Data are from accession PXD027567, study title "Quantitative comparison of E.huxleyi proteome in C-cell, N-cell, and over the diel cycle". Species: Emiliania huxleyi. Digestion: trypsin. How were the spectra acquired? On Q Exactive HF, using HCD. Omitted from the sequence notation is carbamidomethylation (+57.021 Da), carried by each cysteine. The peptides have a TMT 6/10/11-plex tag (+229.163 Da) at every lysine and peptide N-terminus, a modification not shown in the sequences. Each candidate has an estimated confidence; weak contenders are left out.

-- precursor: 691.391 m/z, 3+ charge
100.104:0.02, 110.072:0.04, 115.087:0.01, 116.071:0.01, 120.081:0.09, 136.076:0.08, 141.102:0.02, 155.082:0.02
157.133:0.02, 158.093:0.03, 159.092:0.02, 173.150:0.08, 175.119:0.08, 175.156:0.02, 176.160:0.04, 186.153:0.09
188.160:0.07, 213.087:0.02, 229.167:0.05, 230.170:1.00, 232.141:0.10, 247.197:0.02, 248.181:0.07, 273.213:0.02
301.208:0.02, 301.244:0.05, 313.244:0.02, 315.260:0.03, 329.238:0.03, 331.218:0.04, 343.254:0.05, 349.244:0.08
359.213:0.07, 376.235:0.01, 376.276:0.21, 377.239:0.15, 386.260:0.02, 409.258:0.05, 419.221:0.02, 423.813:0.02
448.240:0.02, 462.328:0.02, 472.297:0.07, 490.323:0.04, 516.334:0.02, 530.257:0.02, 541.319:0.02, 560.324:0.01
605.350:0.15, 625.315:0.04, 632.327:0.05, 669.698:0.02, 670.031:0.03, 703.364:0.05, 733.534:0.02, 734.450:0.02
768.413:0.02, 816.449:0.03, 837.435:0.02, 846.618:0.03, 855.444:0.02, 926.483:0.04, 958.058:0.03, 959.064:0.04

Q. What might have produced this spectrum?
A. ELCAILNPDKVEGR
Confidence: 0.99

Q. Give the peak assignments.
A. y1 = 175.119 | y2 = 232.141 | y5 2+ = 409.258 | b1 = 359.213 | b2 = 472.297 | b3 = 632.327 | b4 = 703.364 | b5 = 816.449 | y1-NH3 = 158.093 | a1 = 331.218 | intact tag = 230.170
Probably mixed in: FIDYSAATQLKK, charge 3, m/z 691.42; its peaks: y1 = 376.276 | b2 = 490.323 | b3 = 605.350 | y2 = 733.534 | b4 = 768.413 | y3 = 846.618 | b5 = 855.444 | b6 = 926.483